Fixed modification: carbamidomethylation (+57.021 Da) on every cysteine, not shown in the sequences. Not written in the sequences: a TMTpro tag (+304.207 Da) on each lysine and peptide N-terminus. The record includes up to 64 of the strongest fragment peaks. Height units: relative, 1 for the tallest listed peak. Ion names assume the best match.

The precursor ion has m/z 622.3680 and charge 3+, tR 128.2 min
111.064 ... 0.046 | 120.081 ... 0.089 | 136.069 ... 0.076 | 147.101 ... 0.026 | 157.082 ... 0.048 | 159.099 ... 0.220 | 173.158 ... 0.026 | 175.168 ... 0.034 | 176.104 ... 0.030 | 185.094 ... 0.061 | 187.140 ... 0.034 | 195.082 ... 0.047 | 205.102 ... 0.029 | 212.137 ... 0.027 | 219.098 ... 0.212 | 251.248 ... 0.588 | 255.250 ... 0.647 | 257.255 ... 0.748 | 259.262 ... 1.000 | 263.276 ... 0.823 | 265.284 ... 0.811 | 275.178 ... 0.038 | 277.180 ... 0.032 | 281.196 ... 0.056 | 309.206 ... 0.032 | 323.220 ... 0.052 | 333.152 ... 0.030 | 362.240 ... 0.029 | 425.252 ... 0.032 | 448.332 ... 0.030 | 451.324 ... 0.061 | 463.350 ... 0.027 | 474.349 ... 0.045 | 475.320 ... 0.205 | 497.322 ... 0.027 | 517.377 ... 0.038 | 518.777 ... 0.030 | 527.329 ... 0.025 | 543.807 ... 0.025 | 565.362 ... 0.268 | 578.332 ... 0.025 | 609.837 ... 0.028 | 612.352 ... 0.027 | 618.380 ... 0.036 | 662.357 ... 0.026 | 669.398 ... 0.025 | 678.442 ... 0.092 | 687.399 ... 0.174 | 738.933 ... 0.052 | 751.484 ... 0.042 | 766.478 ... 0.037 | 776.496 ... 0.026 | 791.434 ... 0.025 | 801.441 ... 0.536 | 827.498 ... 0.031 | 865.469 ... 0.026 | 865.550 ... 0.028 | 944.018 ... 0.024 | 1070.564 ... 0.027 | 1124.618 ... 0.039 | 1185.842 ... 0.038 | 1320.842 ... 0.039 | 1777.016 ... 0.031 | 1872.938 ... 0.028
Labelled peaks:
451.324: y(1) +K
565.362: y(2) +N
678.442: y(3) +L
475.320: b(2) +GL
687.399: b(4) +PD
801.441: b(5) +N
Sequence: GLPDNISSVLNK [very strong]
Modified residues: only the fixed ones
Theoretical neutral mass: 1864.0915 Da
Precursor error: -5.0 ppm
Share of listed intensity explained: 16%
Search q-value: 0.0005
Taxon: Cricetulus griseus
Neutral mass: 1864.082 Da
Stretches of unproven order: G1-L2, P3-D4, I6-V9

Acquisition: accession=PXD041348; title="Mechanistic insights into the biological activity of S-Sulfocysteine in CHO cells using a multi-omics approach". Source organism: Cricetulus griseus. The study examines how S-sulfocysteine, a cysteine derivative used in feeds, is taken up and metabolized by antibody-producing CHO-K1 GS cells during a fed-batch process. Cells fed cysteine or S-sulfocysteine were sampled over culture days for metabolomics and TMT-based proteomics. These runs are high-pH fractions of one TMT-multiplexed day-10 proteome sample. Conditions of this sample: run type: fraction series; strain: CHO-K1 GS; material: cells; extract: tryptic peptides, high pH reversed-phase fraction; fraction: fraction 4. The digest was prepared with trypsin. Spectrometer: timsTOF Pro.